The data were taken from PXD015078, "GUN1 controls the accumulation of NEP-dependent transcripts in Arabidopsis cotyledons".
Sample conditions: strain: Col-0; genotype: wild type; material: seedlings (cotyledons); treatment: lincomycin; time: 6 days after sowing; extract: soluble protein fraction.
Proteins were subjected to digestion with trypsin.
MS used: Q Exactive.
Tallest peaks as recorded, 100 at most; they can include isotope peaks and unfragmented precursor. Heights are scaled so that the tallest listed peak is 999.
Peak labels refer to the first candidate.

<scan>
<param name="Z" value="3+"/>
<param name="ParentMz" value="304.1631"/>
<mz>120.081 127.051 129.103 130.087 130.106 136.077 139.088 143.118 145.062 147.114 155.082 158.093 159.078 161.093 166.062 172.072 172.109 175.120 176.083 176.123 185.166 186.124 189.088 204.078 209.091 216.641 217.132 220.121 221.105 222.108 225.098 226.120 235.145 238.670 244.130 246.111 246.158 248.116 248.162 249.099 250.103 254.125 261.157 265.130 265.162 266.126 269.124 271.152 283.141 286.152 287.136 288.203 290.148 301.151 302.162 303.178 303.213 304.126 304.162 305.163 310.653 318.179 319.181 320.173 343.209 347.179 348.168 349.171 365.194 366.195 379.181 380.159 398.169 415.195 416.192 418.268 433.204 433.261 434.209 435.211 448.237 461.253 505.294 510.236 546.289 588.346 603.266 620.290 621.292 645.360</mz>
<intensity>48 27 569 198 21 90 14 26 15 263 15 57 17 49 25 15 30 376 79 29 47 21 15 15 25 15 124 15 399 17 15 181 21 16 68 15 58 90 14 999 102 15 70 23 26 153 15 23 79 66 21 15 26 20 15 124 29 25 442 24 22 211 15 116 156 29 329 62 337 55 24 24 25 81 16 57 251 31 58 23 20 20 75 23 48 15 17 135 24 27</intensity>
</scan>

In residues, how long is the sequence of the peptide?
8 residues.

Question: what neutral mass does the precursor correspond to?
The expression (m/z − 1.00728) × 3 evaluates to 909.467 Da.

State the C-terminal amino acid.
K = lysine.

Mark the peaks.
147.114 = y1 +K, 261.157 = y2 +N, 318.179 = y3 +G, 433.204 = y4 +D, 546.289 = y5 +I, 645.360 = y6 +V, 266.126 = b2 +QH, 365.194 = b3 +V, 129.103 = y1-H2O, 130.087 = y1-NH3, 244.130 = y2-NH3, 301.151 = y3-NH3, 415.195 = y4-H2O, 248.116 = b2-H2O, 249.099 = b2-NH3, 348.168 = b3-NH3, 461.253 = b4-NH3, 304.162 = precursor+++, 172.072 = GN internal, 130.106 = y1-H2O iso1, 250.103 = b2-NH3 iso1, 319.181 = y3 iso1, 349.171 = b3-NH3 iso1, 366.195 = b3 iso1, 434.209 = y4 iso1, 435.211 = y4 iso2

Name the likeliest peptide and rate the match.
QHVIDGNK
Est. probability: 99%
Not ruled out: none in contention

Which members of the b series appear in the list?
b2 and b3.

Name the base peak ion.
The m/z 249.099 peak is b2-NH3, meaning the first 2 residues (QH), charge 1+ after loss of ammonia.